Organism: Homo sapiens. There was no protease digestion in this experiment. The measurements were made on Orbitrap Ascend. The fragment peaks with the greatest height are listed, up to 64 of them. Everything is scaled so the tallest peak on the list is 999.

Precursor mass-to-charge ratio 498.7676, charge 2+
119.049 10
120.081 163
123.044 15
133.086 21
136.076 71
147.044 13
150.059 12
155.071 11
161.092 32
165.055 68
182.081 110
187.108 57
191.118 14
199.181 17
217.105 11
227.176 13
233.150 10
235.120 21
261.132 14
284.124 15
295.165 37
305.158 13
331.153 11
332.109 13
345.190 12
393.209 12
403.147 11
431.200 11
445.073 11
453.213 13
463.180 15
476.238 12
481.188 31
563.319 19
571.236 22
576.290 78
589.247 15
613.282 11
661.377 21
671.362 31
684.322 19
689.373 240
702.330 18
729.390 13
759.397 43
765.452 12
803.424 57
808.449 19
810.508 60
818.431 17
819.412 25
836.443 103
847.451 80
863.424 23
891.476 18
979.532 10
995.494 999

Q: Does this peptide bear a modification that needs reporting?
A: None.

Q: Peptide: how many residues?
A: A total of 9 residues.

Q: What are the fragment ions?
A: 689.373 is b6; 120.081 is F immonium; 836.443 is b7; 576.290 is b5; 161.092 is y2; 671.362 is b6-H2O; 819.412 is b7-NH3; 235.120 is b2; 661.377 is a6; 808.449 is a7; 818.431 is b7-H2O; 345.190 is b6 2+; 331.153 is b3-H2O

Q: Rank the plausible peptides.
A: HPNLNLFAA, probability 0.99

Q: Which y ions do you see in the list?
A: y2.

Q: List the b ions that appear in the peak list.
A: b2, b5, b6 and b7.